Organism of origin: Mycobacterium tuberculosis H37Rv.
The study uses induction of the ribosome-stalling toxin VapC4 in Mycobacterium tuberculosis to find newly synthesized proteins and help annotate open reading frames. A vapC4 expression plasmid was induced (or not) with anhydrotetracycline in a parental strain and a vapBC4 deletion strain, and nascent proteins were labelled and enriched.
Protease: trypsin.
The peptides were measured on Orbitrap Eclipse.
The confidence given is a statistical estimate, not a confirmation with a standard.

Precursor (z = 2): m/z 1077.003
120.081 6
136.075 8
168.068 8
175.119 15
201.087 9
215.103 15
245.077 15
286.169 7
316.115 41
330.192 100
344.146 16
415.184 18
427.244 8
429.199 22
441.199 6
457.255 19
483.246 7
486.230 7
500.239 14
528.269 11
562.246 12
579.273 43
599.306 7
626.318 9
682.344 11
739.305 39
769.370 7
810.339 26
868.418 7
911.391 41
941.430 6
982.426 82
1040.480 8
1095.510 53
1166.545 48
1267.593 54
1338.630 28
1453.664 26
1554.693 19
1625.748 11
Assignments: 175.119 (y1 +R), 579.273 (y4 +PFC(cam)), 739.305 (y5 +C(cam)), 810.339 (y6 +A), 911.391 (y7 +T), 982.426 (y8 +A), 1095.510 (y9 +I), 1166.545 (y10 +A), 1267.593 (y11 +T), 1338.630 (y12 +A), 1453.664 (y13 +D), 1554.693 (y14 +T), 1625.748 (y15 +A), 215.103 (b2 +VD), 344.146 (b3 +E), 415.184 (b4 +A), 528.269 (b5 +L), 599.306 (b6 +A), 562.246 (y4-NH3), 682.344 (b7-H2O), 868.418 (b9-H2O), 1040.480 (b11-H2O), 201.087 (internal EA), 245.077 (internal DE), 316.115 (internal DEA), 429.199 (internal DEAL), 120.081 (F immonium)
Leading candidate: VDEALATDATAIATAC(cam)PFC(cam)R
Match probability: 0.99
PTMs: carbamidomethylation on C16 and carbamidomethylation on C19; Bonds covered: 16 of 19; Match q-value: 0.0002; Source protein: Probable iron-sulfur-binding reductase (Rv0338c, O33268); Position in protein: 671-690; Organism: Mycobacterium tuberculosis; Observed mass: 2151.991 Da; Residues the ladder does not order: V1-D2, P17-C19